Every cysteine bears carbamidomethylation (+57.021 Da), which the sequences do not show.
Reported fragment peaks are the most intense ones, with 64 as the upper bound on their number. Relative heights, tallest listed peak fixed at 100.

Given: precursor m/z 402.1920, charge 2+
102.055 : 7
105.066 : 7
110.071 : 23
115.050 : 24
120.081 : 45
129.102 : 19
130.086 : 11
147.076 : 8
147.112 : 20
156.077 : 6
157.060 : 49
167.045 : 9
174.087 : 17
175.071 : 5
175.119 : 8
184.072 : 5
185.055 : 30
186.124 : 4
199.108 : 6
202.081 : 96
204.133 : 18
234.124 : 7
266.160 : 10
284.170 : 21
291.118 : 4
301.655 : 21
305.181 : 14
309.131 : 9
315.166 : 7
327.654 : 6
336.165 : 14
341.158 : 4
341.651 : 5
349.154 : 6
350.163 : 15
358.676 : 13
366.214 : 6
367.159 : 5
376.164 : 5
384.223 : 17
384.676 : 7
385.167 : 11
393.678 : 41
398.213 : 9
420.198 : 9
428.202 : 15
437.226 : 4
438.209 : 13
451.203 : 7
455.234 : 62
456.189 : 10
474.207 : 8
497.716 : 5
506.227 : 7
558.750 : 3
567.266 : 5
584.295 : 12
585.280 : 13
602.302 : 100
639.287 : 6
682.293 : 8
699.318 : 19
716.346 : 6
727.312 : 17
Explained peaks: 602.30 is y5+, 202.08 is b2+, 455.23 is y4+, 120.08 is F immonium, 393.68 is precursor-NH3++, 185.06 is b2-NH3+, 110.07 is H immonium, 284.17 is y2+, 301.66 is y5++, 147.11 is y1+, 699.32 is y6-NH3+, 129.10 is y1-H2O+, 174.09 is a2+, 350.16 is y6-NH3++, 358.68 is y6++, 438.21 is y4-NH3+, 585.28 is y5-NH3+, 130.09 is y1-NH3+, 266.16 is y2-H2O+, 309.13 is internal GNH, 398.21 is y3+, 716.35 is y6+, 349.15 is b3+, 184.07 is b2-H2O+, 437.23 is y4-H2O+
Putative IDs:
#1 SNFGNHK 99%
Monoisotopic mass: 802.3722 Da
Explained intensity: 63%
Taxon: Homo sapiens
Residues the ladder does not order: none

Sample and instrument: Sample from Homo sapiens. Sample details: material: cell line; strain: 59M. Digestion: trypsin. Frag. method: HCD.